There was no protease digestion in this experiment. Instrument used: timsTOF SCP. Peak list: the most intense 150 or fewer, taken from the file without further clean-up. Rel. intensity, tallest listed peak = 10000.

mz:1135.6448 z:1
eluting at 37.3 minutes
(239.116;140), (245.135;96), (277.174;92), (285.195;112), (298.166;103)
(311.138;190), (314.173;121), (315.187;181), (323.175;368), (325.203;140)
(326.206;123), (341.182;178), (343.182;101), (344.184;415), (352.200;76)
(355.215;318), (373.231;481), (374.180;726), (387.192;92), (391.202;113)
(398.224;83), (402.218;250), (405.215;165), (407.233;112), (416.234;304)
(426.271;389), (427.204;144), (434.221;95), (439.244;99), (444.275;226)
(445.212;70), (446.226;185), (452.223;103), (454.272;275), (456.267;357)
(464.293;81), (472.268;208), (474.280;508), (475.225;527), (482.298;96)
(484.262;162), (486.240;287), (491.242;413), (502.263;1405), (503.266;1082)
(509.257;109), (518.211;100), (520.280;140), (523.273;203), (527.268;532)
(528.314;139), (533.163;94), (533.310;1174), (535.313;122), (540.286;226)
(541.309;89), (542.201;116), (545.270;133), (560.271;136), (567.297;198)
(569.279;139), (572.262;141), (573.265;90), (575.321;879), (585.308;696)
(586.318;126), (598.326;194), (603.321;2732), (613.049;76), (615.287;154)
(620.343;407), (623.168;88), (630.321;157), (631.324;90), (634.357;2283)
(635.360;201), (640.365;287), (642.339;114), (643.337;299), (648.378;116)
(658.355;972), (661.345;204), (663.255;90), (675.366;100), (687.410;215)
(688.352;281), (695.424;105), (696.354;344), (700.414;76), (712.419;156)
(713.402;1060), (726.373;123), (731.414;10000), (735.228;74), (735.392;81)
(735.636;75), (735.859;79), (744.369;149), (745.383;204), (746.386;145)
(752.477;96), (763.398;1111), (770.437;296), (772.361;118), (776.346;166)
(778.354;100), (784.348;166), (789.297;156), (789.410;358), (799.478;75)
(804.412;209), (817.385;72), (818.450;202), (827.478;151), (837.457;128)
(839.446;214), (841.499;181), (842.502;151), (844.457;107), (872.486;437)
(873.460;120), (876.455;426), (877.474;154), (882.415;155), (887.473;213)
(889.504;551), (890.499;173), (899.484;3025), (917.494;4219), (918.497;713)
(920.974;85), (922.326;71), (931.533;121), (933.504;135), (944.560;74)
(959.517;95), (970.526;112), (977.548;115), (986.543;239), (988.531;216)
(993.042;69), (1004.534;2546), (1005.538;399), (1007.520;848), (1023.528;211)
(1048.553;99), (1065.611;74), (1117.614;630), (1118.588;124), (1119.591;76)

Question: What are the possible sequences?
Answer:
1) KMLETKWSL, strong, 90%

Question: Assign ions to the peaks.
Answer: b6 (731.414); b7 (917.494); b7-H2O (899.484); b5 (603.321); b8 (1004.534); y5 (634.357); b4 (502.263); y4 (533.310); y6 (763.398); internal-TKWS (503.266); b6-H2O (713.402); a5 (575.321); y8 (1007.520); internal-MLE (374.180); b7 isotope (918.497); b5-H2O (585.308); precursor-H2O (1117.614); a7 (889.504); internal-MLET (475.225); a4 (474.280); b3 (373.231); internal-LET (344.184); b8 isotope (1005.538); internal-TKW (416.234); internal-KWS (402.218); y6-H2O (745.383); y5 isotope (635.360); internal-KW (315.187); a7 isotope (890.499); y3 (405.215); b4-H2O (484.262); y6-H2O isotope (746.386); internal-ETKW (545.270); b5-H2O isotope (586.318); precursor-NH3 (1118.588); internal-ML (245.135); internal-TKW-H2O (398.224); precursor-NH3 isotope (1119.591)